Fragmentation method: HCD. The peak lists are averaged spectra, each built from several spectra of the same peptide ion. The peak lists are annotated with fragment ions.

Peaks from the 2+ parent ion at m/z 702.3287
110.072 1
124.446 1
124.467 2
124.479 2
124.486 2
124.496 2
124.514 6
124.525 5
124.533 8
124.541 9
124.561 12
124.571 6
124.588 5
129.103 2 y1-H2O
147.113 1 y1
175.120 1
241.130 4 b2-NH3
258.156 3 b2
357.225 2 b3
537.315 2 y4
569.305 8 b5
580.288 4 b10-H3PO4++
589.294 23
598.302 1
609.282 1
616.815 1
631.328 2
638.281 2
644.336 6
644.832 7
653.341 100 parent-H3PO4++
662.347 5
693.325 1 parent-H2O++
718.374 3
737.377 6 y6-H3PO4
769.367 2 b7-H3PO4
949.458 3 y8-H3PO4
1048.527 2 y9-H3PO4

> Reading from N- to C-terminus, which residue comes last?
Residue: lysine (K).

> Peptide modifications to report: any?
Yes. Reportable: phosphorylation on S7.

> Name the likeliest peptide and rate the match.
TRVPDMS[+79.9663]AYRK
Match confidence: almost certain

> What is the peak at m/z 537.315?
The ion observed at m/z 537.315 is y4. It represents the last 4 residues (AYRK), charge 1+.

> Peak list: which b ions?
b2, b3 and b5.

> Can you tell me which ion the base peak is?
The peak at m/z 653.341 belongs to parent-H3PO4++, i.e. the whole peptide after loss of phosphoric acid.

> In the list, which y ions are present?
y1 and y4.